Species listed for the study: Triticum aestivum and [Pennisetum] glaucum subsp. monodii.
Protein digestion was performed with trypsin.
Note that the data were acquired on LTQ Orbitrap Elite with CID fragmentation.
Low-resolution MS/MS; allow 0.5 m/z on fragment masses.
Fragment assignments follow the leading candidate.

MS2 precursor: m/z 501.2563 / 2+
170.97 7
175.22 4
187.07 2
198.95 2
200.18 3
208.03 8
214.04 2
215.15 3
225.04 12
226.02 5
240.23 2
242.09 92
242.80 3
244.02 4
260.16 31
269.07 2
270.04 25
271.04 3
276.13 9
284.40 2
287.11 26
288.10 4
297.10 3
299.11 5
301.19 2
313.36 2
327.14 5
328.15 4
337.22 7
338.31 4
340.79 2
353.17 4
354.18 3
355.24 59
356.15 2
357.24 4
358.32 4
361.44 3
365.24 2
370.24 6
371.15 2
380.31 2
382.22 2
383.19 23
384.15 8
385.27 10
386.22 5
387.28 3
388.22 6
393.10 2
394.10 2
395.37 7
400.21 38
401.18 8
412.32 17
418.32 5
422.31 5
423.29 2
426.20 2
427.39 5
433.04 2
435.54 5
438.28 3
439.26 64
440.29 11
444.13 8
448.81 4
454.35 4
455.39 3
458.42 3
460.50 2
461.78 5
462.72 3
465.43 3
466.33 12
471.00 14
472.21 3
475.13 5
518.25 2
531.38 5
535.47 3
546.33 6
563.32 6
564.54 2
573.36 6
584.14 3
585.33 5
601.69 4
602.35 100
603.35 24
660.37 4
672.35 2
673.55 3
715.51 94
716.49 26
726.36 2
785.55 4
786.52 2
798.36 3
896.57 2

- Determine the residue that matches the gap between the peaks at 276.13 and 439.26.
  The gap is 163.13, which matches tyrosine (Y), residue mass 163.06.

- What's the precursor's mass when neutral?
  Take the m/z, subtract 1.00728, multiply what remains by 2, and you get 1000.498 Da.

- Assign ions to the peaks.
  * 175.22 = y1 +R
* 276.13 = y2 +T
* 439.26 = y3 +Y
* 602.35 = y4 +Y
* 715.51 = y5 +L
* 287.11 = b2 +DK(carb)
* 400.21 = b3 +L
* 563.32 = b4 +Y
* 726.36 = b5 +Y
* 270.04 = b2-NH3
* 382.22 = b3-H2O
* 383.19 = b3-NH3
* 384.15 = b3-NH3 M+1
* 401.18 = b3 M+1
* 440.29 = y3 M+1
* 603.35 = y4 M+1
* 716.49 = y5 M+1

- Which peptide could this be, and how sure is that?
  DK(carb)LYYTR
Confidence: 0.85

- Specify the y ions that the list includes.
  y1, y2, y3, y4 and y5.

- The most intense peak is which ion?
  m/z 602.35 = y4; the last 4 residues (YYTR), charge 1+.